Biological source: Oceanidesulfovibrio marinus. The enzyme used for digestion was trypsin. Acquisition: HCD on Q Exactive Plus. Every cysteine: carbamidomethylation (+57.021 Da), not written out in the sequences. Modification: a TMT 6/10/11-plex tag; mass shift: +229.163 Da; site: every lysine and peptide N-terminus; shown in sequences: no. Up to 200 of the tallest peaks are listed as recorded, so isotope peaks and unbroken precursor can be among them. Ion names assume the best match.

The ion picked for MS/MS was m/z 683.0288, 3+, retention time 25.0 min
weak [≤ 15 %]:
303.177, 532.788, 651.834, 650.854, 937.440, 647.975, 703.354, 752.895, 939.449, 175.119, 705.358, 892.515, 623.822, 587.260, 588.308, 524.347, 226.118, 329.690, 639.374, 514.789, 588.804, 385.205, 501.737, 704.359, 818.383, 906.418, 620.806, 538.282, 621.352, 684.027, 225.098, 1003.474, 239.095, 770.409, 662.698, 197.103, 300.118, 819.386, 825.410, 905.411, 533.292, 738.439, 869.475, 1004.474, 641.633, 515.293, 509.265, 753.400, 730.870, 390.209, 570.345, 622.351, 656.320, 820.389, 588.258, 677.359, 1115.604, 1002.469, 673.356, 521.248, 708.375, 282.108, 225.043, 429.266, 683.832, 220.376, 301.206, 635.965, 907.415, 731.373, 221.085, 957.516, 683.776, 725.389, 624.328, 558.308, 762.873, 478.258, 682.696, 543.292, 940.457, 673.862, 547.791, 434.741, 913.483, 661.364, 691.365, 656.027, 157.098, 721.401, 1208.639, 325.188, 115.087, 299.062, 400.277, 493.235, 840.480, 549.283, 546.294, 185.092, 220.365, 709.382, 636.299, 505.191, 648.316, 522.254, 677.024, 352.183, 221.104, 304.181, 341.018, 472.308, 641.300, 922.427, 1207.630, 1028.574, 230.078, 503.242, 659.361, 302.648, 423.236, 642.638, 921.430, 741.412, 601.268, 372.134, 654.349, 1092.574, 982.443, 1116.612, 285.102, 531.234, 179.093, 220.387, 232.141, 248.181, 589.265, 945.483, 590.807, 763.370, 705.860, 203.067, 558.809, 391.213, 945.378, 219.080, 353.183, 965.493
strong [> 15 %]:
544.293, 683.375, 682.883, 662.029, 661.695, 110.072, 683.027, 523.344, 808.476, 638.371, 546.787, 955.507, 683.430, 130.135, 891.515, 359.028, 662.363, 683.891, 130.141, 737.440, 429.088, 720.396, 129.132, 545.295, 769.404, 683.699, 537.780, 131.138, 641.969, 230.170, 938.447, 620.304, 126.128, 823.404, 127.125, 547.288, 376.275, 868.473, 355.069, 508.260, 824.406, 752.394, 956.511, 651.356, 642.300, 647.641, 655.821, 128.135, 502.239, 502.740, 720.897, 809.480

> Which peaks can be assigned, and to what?
  376.275 y1
  523.344 y2
  638.371 y3
  737.440 y4
  808.476 y5
  478.258 y6++
  752.394 y11++
  301.206 b1
  429.266 b2
  544.293 b3
  769.404 b5
  868.473 b6
  955.507 b7
  546.787 b8++
  620.304 b9++
  655.821 b10++
  705.358 b11++
  762.873 b12++
  891.515 y6-CH4SO
  1028.574 y7-CH4SO
  1115.604 y8-CH4SO
  720.396 y11-CH4SO++
  537.780 b8-H2O++
  741.412 a5
  840.480 a6
  661.695 precursor-CH4SO+++
  677.024 precursor-H2O+++
  683.027 precursor+++
  197.103 internal SH-CO
  219.080 internal M[Oxidation]A
  225.098 internal SH
  226.118 internal PQ
  285.102 internal HM[Oxidation]
  325.188 internal PQV
  372.134 internal SHM[Oxidation]
  110.072 immonium H
  230.170 intact tag
  126.128 tag reporter
  127.125 tag reporter
  128.135 tag reporter
  129.132 tag reporter
  130.135 tag reporter
  130.141 tag reporter
  131.138 tag reporter
  524.347 y2 isotope
  538.282 b8-H2O++ isotope
  545.295 b3 isotope
  546.294 b3 2nd isotope
  547.288 b8++ isotope
  547.791 b8++ 2nd isotope
  620.806 b9++ isotope
  639.374 y3 isotope
  656.320 b10++ isotope
  662.029 precursor-CH4SO+++ isotope
  662.363 precursor-CH4SO+++ 2nd isotope
  662.698 precursor-CH4SO+++ 3rd isotope
  677.359 precursor-H2O+++ isotope
  705.860 b11++ isotope
  720.897 y11-CH4SO++ isotope
  721.401 y11-CH4SO++ 2nd isotope
  738.439 y4 isotope
  752.895 y11++ isotope
  753.400 y11++ 2nd isotope
  763.370 b12++ isotope
  770.409 b5 isotope
  809.480 y5 isotope
  869.475 b6 isotope
  892.515 y6-CH4SO isotope
  956.511 b7 isotope
  957.516 b7 2nd isotope
  1116.612 y8-CH4SO isotope

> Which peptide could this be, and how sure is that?
AQDPQVSHM[Oxidation]AVDFK [99%]

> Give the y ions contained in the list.
y1, y2, y3, y4, y5, y6 and y11.

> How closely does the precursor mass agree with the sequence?
Calc. m/z 683.0276, error +1.7 ppm.

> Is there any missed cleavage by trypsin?
Missed cleavages: none.

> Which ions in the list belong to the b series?
b1, b2, b3, b5, b6, b7, b8, b9, b10, b11 and b12.